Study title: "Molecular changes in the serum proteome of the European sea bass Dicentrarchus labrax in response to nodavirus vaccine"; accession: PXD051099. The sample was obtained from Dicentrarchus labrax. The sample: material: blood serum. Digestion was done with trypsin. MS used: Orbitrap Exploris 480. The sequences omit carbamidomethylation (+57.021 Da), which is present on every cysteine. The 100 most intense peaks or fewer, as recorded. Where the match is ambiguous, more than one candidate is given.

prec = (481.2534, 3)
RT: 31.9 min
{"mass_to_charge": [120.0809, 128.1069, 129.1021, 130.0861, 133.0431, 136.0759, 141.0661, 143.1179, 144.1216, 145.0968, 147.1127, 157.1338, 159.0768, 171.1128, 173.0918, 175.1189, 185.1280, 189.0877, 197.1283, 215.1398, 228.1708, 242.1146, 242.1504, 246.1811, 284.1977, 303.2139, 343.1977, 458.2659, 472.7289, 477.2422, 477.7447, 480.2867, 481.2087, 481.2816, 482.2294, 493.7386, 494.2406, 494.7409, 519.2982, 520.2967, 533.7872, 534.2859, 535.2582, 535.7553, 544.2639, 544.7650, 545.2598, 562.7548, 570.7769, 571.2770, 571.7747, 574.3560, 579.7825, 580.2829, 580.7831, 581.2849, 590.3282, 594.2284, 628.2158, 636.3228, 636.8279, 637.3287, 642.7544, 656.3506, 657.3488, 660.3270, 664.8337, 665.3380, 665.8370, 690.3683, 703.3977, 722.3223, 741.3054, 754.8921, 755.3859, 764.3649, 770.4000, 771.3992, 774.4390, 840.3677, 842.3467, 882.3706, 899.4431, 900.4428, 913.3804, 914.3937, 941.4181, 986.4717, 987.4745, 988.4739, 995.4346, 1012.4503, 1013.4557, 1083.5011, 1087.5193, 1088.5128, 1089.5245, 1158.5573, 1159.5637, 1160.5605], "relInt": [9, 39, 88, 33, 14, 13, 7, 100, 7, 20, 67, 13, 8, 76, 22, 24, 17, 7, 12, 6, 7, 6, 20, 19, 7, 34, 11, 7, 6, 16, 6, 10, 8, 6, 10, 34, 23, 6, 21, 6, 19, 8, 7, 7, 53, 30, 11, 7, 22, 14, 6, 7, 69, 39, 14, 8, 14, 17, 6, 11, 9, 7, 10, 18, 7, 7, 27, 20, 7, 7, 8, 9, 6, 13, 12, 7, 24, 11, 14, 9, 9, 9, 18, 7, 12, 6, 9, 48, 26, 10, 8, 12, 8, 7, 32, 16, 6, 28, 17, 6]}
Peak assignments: 147.1127 = y1; 246.1811 = y2; 519.2982 = y4; 656.3506 = y5; 770.4000 = y6; 899.4431 = y7; 986.4717 = y8; 493.7386 = y8^2; 1087.5193 = y9; 544.2639 = y9^2; 1158.5573 = y10; 579.7825 = y10^2; 636.3228 = y11^2; 664.8337 = y12^2; 171.1128 = b2; 284.1977 = b3; 1083.5011 = b10; 129.1021 = y1-18; 130.0861 = y1-17; 228.1708 = y2-18; 535.2582 = y9-18^2; 535.7553 = y9-17^2; 570.7769 = y10-18^2; 143.1179 = a2; 145.0968 = internal-AT-28; 157.1338 = internal-IA-28; 173.0918 = internal-AT; 185.1280 = internal-IA; 189.0877 = internal-TS; 242.1504 = internal-GIA; 343.1977 = internal-GIAT; 133.0431 = imm C(cam); 144.1216 = a2+i; 494.2406 = y8^2+i; 494.7409 = y8^2+2i; 520.2967 = y4+i; 544.7650 = y9^2+i; 571.2770 = y10-18^2+i; 571.7747 = y10-18^2+2i; 580.2829 = y10^2+i; 580.7831 = y10^2+2i; 581.2849 = y10^2+3i; 636.8279 = y11^2+i; 637.3287 = y11^2+2i; 657.3488 = y5+i; 665.3380 = y12^2+i; 665.8370 = y12^2+2i; 771.3992 = y6+i; 900.4428 = y7+i; 987.4745 = y8+i; 988.4739 = y8+2i; 1159.5637 = y10+i; 1160.5605 = y10+2i
Top candidate: LGIATSENHCLVK [99%]
Mods: only the fixed ones; Chemical formula: C61H104N18O20S; Monoisotopic mass: 1440.7395 Da; Intensity explained: 71%; Bond coverage: 12 of 12; Protein match: Ig-like domain-containing protein (LOC127363025, A0A8C4GG68); Residues: 258-270; Protein's organism: Dicentrarchus labrax; Precursor neutral mass: 1440.738 Da